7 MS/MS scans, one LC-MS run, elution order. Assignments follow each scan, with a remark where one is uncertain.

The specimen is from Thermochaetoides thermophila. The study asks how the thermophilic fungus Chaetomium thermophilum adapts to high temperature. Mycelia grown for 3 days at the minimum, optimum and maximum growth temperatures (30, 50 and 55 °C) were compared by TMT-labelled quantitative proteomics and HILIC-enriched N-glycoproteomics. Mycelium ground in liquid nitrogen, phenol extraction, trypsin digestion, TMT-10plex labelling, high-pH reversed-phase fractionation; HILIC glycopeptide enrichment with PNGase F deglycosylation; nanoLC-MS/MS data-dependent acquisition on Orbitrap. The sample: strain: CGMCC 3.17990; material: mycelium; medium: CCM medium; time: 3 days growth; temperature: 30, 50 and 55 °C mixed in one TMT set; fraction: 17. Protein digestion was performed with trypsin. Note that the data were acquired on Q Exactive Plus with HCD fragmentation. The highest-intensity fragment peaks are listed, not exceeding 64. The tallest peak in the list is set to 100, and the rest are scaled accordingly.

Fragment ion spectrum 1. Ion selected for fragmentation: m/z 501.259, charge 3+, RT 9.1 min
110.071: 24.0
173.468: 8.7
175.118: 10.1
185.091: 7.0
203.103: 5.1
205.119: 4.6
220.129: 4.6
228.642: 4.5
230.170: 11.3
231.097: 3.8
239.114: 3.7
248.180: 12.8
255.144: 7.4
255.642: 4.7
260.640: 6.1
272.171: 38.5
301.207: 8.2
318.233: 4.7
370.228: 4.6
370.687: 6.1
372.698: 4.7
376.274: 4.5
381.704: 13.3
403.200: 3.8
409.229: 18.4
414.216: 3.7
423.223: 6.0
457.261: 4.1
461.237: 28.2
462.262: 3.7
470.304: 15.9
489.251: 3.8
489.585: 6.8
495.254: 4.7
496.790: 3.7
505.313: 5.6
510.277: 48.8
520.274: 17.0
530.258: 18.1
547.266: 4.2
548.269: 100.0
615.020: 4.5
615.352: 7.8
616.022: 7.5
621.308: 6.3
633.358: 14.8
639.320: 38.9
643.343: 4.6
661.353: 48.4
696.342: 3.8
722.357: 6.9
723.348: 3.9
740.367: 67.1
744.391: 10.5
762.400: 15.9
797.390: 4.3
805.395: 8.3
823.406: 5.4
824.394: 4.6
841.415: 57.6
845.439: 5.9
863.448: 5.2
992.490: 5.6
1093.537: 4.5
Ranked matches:
#1 [+229.1629]-AC[+57.0215]SLTTETHPR, 99%
Matched peaks: 110.071 immonium H | 175.118 y1 | 185.091 internal-TT-H2O | 203.103 internal-TT | 205.119 y3(2+) | 230.170 cleaved tag | 231.097 internal-TE | 239.114 internal-TH | 255.144 y2-NH3 | 255.642 y4(2+) | 272.171 y2 | 301.207 b1 | 370.687 y6(2+) | 409.229 y3 | 461.237 b2 | 495.254 precursor-H2O(3+) | 510.277 y4 | 520.274 a3 | 530.258 b3-H2O | 548.269 b3 | 621.308 y5-H2O | 633.358 a4 | 639.320 y5 | 643.343 b4-H2O | 661.353 b4 | 722.357 y6-H2O | 740.367 y6 | 744.391 b5-H2O | 762.400 b5 | 823.406 y7-H2O | 824.394 y7-NH3 | 841.415 y7 | 845.439 b6-H2O | 863.448 b6 | 992.490 b7 | 1093.537 b8

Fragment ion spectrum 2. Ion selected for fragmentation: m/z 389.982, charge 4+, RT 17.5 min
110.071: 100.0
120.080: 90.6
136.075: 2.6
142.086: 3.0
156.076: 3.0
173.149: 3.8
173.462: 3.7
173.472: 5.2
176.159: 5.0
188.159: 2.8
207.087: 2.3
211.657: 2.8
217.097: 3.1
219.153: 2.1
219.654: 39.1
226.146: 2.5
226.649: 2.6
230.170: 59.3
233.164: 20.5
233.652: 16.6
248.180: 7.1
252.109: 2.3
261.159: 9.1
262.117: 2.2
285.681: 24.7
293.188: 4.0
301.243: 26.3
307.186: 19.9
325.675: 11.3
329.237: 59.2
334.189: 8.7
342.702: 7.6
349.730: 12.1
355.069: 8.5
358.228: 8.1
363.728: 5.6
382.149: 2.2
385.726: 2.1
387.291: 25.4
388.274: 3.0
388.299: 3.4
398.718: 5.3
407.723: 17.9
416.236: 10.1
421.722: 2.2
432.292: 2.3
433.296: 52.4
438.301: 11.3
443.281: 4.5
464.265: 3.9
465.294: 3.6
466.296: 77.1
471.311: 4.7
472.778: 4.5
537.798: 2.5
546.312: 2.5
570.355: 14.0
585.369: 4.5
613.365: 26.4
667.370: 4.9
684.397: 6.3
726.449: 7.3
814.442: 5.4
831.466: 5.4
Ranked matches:
#1 [+229.1629]-VHFIFNH[+57.0215]K[+229.1629], 90%
Matched peaks: 110.071 immonium H | 120.080 immonium F | 230.170 cleaved tag | 233.164 internal-FI-CO | 233.652 b2(2+) | 261.159 internal-FI | 262.117 internal-FN | 285.681 y2(2+) | 301.243 a1 | 307.186 b3(2+) | 329.237 b1 | 334.189 y3-NH3(2+) | 342.702 y3(2+) | 363.728 b4(2+) | 385.726 precursor-NH3(4+) | 407.723 y4-NH3(2+) | 416.236 y4(2+) | 438.301 a2 | 464.265 y5-NH3(2+) | 466.296 b2 | 472.778 y5(2+) | 537.798 y6-NH3(2+) | 546.312 y6(2+) | 570.355 y2 | 585.369 a3 | 613.365 b3 | 667.370 y3-NH3 | 684.397 y3 | 726.449 b4 | 814.442 y4-NH3 | 831.466 y4

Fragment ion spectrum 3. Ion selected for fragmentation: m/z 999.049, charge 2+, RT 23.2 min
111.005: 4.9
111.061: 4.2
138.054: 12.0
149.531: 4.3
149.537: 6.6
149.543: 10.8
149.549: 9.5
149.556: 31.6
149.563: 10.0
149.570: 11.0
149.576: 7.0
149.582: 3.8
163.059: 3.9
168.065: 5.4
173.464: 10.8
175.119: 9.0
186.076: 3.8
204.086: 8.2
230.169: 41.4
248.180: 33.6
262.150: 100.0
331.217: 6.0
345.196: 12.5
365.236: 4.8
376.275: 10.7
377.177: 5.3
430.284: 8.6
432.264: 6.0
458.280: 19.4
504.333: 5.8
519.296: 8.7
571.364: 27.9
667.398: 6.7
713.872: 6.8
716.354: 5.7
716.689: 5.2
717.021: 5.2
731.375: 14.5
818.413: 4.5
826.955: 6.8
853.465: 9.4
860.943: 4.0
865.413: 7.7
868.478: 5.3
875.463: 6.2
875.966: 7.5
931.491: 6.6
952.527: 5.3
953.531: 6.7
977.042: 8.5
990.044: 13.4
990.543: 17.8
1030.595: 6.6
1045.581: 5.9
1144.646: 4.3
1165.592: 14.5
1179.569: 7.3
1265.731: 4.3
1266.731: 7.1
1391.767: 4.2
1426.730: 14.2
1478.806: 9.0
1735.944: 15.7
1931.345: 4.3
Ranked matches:
#1 [+229.1629]-TTSPDSLIVGEYQK[+229.1629] via the M+1 peak, 90%
Matched peaks: 230.169 cleaved tag | 331.217 b1 | 376.275 y1 | 432.264 b2 | 504.333 y2 | 519.296 b3 | 667.398 y3 | 731.375 b5 | 818.413 b6 | 853.465 y5 | 931.491 b7 | 952.527 y6 | 953.531 y6 iso1 | 990.044 precursor-NH3(2+) | 990.543 precursor-NH3(2+) iso1 | 1265.731 y9 | 1266.731 y9 iso1

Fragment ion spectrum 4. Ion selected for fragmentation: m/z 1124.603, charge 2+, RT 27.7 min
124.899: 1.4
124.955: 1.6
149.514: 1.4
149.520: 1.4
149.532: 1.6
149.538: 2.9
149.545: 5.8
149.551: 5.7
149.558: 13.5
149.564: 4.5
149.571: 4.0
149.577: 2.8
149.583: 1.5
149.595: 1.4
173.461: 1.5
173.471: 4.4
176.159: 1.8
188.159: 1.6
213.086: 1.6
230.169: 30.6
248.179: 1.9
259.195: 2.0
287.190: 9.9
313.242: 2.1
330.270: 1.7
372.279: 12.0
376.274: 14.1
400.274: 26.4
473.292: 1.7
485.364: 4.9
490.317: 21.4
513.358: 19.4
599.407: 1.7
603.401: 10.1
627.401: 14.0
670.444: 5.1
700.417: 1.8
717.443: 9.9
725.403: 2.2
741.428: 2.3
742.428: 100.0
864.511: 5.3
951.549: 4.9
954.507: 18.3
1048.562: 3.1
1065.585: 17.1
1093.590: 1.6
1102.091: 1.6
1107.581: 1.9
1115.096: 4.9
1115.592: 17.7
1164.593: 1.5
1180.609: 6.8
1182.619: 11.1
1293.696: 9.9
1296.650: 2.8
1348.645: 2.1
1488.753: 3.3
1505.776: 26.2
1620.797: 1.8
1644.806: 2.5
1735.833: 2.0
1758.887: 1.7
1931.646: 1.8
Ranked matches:
#1 [+229.1629]-GLINDPDIDNSFNINK[+229.1629] via the M+1 peak, 99%
Matched peaks: 213.086 internal-DP | 230.169 cleaved tag | 259.195 a1 | 287.190 b1 | 372.279 a2 | 376.274 y1 | 400.274 b2 | 473.292 y2-NH3 | 485.364 a3 | 490.317 y2 | 513.358 b3 | 599.407 a4 | 603.401 y3 | 627.401 b4 | 700.417 y4-NH3 | 717.443 y4 | 725.403 b5-NH3 | 742.428 b5 | 864.511 y5 | 951.549 y6 | 954.507 b7 | 1048.562 y7-NH3 | 1065.585 y7 | 1115.096 precursor-H2O(2+) | 1115.592 precursor-NH3(2+) | 1180.609 y8 | 1182.619 b9 | 1293.696 y9 | 1296.650 b10 | 1488.753 y11-NH3 | 1505.776 y11 | 1620.797 y12 | 1644.806 b13

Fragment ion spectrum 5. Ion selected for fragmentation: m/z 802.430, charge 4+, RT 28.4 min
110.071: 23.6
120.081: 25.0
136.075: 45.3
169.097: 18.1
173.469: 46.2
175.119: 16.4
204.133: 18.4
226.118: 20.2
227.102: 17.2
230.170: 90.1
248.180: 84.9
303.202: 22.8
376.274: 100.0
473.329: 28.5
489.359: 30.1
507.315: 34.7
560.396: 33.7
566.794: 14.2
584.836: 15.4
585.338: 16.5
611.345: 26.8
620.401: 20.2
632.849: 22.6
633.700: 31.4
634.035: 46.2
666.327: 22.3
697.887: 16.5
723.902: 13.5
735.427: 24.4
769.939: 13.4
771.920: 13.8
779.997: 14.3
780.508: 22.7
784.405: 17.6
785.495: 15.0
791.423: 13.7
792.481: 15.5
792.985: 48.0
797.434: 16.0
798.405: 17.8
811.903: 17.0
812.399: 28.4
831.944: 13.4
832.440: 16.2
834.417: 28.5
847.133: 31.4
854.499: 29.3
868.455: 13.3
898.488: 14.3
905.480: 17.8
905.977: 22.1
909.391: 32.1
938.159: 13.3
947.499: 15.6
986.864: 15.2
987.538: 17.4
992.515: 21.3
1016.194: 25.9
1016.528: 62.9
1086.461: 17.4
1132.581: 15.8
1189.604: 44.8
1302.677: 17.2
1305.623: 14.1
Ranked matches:
#1 [+229.1629]-YGTDFYTLDK[+229.1629]FPESARPFYAK[+229.1629] via the M+3 peak, 65%
Matched peaks: 120.081 immonium F | 136.075 immonium Y | 230.170 cleaved tag | 376.274 y1 | 584.836 y8(2+) | 585.338 y8(2+) iso1 | 633.700 y12(3+) | 634.035 y12(3+) iso1 | 666.327 b4 | 697.887 y10(2+) | 831.944 b10(2+) | 832.440 b10(2+) iso1 | 854.499 y5 | 905.480 b11(2+) | 905.977 b11(2+) iso1 | 1305.623 b9

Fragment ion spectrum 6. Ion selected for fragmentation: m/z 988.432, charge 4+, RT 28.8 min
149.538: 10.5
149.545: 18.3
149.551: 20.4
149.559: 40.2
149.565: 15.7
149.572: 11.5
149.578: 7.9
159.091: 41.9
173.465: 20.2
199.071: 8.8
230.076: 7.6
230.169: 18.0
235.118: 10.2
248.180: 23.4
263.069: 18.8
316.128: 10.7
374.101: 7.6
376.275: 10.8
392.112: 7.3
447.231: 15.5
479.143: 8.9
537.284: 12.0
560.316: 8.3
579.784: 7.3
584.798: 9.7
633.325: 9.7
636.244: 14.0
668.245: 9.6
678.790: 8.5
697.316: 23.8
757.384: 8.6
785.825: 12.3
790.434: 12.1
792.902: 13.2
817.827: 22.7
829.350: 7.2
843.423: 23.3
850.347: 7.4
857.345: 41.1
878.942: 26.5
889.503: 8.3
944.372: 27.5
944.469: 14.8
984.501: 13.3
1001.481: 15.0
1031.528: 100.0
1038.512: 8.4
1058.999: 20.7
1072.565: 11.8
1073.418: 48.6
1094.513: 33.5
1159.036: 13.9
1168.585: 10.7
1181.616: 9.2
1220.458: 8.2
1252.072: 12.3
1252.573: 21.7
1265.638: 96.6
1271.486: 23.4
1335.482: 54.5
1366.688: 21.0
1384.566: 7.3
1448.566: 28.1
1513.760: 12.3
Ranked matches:
#1 [+229.1629]-YGSC[+57.0215]C[+57.0215]SEM[+15.9949]DIWEAN[+0.9840]NMATAFTPHPC[+57.0215]TIIGQSR, 75%
#2 [+229.1629]-YGSC[+57.0215]C[+57.0215]SEM[+15.9949]DIWEANN[+0.9840]MATAFTPHPC[+57.0215]TIIGQSR, 15%
Matched peaks (best match): 159.091 immonium W | 230.076 internal-N[+0.9840]N | 230.169 cleaved tag | 235.118 internal-PH | 263.069 internal-M[+15.9949]D | 316.128 internal-WE | 374.101 internal-EM[+15.9949]D-H2O | 392.112 internal-EM[+15.9949]D | 447.231 y4 | 479.143 internal-SEM[+15.9949]D | 537.284 b3 | 560.316 y5 | 584.798 y10(2+) | 633.325 y11(2+) | 697.316 b4 | 757.384 y13(2+) | 792.902 y14(2+) | 829.350 a5 | 843.423 y15(2+) | 857.345 b5 | 878.942 y16(2+) | 944.372 b6 | 944.469 y17(2+) | 1001.481 y18(2+) | 1031.528 y9 | 1058.999 y19(2+) | 1073.418 b7 | 1094.513 y20(2+) | 1159.036 y21(2+) | 1168.585 y10 | 1220.458 b8 | 1252.072 y22(2+) | 1252.573 y22(2+) iso1 | 1265.638 y11 | 1271.486 b9-CH4SO | 1335.482 b9 | 1366.688 y12 | 1384.566 b10-CH4SO | 1448.566 b10 | 1513.760 y13

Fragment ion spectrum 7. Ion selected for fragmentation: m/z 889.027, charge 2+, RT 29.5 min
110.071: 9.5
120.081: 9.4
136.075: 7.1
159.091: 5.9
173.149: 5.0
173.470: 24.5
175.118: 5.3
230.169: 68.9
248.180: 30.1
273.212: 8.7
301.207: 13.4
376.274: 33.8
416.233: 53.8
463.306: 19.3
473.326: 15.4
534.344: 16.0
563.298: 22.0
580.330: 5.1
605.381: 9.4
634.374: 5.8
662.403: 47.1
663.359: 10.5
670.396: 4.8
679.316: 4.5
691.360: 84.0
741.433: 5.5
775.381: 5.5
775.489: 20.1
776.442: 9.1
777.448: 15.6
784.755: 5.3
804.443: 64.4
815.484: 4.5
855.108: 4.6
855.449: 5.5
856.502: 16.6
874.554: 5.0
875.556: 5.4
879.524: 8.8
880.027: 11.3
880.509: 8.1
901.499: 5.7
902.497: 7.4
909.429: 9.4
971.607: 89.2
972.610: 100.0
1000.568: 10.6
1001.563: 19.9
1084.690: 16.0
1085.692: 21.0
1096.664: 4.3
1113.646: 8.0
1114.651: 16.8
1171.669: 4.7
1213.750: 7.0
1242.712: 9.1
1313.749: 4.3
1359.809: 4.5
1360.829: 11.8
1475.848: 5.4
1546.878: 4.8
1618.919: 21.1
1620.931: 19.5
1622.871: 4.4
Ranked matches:
#1 [+229.1629]-ADFQLPVIGAASK[+229.1629] via the M+2 peak, 99%
Matched peaks: 120.081 immonium F | 230.169 cleaved tag | 273.212 a1 | 301.207 b1 | 376.274 y1 | 416.233 b2 | 463.306 y2 | 534.344 y3 | 563.298 b3 | 605.381 y4 | 662.403 y5 | 691.360 b4 | 775.489 y6 | 804.443 b5 | 874.554 y7 | 875.556 y7 iso1 | 901.499 b6 | 902.497 b6 iso1 | 971.607 y8 | 972.610 y8 iso1 | 1000.568 b7 | 1001.563 b7 iso1 | 1084.690 y9 | 1085.692 y9 iso1 | 1113.646 b8 | 1114.651 b8 iso1 | 1359.809 y11